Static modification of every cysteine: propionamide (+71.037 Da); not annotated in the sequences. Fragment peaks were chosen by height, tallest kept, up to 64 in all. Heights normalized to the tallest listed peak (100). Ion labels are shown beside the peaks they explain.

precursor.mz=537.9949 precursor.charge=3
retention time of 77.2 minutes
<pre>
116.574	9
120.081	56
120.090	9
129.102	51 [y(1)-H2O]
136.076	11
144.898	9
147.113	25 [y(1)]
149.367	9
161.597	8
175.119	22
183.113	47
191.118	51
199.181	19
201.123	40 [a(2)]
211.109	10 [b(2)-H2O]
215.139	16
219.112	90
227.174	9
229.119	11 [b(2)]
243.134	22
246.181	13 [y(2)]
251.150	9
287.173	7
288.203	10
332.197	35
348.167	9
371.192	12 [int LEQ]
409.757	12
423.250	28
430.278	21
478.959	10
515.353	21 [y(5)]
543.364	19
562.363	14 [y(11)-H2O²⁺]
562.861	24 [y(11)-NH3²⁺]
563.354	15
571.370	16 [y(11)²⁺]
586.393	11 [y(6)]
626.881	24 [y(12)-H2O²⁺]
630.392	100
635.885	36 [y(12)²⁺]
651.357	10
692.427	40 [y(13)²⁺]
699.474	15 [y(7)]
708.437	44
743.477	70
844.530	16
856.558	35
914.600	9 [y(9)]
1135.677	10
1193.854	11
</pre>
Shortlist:
1) EVLEQVSKLAGVLVK, 99%
Modifications: none; Calculated monoisotopic mass: 1610.9607 Da; Precursor mass error: +1.3 ppm; Matched intensity: 30%; Bond coverage: 9 of 14; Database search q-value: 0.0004; Organism: Bos taurus
Further peaks fit a co-eluting peptide: AFLLSLAALR [z=2] - 175.119: y(1); 219.112: b(2); 288.203: y(2); 332.197: b(3); 430.278: y(4); 543.364: y(5); 630.392: y(6); 743.477: y(7); 856.558: y(8)

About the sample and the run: Taxonomy: Bos taurus. Sample details: strain: German Holstein; material: kidney cortex and medulla; medium: total mixed ration, 15% crude protein. The peptides result from digestion with trypsin. Instrument | Q Exactive HF.